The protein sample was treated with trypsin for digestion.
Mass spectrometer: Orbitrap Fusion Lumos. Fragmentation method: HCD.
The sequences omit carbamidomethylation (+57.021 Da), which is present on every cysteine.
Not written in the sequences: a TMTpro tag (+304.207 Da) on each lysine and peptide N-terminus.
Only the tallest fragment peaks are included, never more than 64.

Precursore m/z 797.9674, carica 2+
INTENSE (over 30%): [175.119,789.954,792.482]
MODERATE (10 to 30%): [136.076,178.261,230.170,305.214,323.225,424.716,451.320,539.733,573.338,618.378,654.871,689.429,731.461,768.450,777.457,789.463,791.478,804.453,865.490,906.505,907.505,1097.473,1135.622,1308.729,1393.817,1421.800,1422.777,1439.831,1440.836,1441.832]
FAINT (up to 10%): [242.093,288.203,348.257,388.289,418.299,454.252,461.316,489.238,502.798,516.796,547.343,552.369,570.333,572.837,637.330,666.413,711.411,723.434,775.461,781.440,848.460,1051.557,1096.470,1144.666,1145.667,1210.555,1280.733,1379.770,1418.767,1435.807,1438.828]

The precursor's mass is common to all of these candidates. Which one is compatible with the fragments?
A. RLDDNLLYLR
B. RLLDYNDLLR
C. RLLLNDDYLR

Final answer: A, RLDDNLLYLR. Count of matched b and y ions: 9 for A, 3 for B and 5 for C.

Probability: 99%
Annotated peaks:
| m/z | ion |
|---|---|
| 136.076 | immonium Y |
| 175.119 | y(1)+ |
| 288.203 | y(2)+ |
| 305.214 | intact tag |
| 461.316 | b(1)+ |
| 572.837 | b(7)++ |
| 689.429 | b(3)+ |
| 791.478 | y(6)+ |
| 804.453 | b(4)+ |
| 906.505 | y(7)+ |
| 1144.666 | b(7)+ |
| 1145.667 | b(7)+ isotope |